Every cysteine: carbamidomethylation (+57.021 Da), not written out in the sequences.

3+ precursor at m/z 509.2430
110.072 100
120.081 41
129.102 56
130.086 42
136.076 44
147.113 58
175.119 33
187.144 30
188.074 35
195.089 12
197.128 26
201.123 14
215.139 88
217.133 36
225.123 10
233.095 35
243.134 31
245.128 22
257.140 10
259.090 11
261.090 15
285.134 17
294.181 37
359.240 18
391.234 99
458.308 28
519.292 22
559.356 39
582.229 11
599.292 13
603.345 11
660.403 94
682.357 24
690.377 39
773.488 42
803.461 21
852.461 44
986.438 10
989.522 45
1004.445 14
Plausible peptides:
- MEEFHGLYGAPFK: very strong, 99%
Mods: none | Chemical formula: C72H100N16O19S | Mass error: +0.0 ppm | Share of listed intensity explained: 56% | Backbone bonds with an ion: 8 of 12 | Measured neutral mass: 1524.707 Da | Stretches of unproven order: M1-E2, E3-F4, G6-L7, G9-A10
Interpreted peaks:
110.07: imm. H
391.23: y3
147.11: y1
129.10: y1-H2O
989.52: y9
136.08: imm. Y
852.46: y8
130.09: y1-NH3
120.08: imm. F
294.18: y2
217.13: PF-CO internal
233.10: a2
682.36: y6
245.13: PF internal
519.29: y5
285.13: FH internal
261.09: b2
195.09: HG internal
259.09: EE internal
257.14: FH-CO internal

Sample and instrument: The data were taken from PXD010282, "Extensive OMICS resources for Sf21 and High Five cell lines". The study covers Spodoptera frugiperda and Trichoplusia ni. Digest: trypsin. Where isotope peaks gave a fragment's charge, it was converted to its singly charged m/z.